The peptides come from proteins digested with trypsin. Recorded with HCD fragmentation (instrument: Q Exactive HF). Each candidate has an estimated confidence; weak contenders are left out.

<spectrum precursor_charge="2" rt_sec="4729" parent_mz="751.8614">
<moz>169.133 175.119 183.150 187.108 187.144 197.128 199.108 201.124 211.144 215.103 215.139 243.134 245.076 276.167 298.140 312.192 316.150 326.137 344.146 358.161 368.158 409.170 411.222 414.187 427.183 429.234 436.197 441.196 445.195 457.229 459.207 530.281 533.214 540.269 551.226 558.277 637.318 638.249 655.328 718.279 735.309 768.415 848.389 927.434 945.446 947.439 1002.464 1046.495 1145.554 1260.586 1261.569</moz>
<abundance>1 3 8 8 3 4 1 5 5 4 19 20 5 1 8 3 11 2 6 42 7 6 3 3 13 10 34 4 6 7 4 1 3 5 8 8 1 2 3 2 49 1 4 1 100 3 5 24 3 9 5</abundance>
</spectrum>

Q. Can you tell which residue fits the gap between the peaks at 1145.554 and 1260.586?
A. Gap 115.032: aspartate (D), residue mass 115.027.

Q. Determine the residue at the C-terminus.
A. That is arginine (R).

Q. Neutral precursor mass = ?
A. Subtract 1.00728 from the m/z and multiply the result by 2: 1501.708 Da.

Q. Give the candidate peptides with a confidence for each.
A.
#1 IEDVTPIPSDC(cam)TR (confidence 0.99)

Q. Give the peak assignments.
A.
175.119	y1
183.150	PI-CO internal
187.108	DV-CO internal
199.108	TP internal
201.124	VT internal
211.144	PI internal
215.103	DV internal
215.139	a2
243.134	b2
245.076	ED internal
276.167	y2
298.140	DVT-H2O internal
312.192	TPI internal
316.150	DVT internal
326.137	EDV-H2O internal
344.146	EDV internal
358.161	b3
368.158	y6++
429.234	a4
436.197	y3
445.195	EDVT internal
457.229	b4
530.281	a5
533.214	y4-H2O
540.269	b5-H2O
551.226	y4
558.277	b5
637.318	b6-H2O
655.328	b6
718.279	y6-NH3
735.309	y6
768.415	b7
848.389	y7
927.434	y8-H2O
945.446	y8
1046.495	y9
1145.554	y10
1260.586	y11

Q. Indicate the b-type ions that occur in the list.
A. b2, b3, b4, b5, b6 and b7.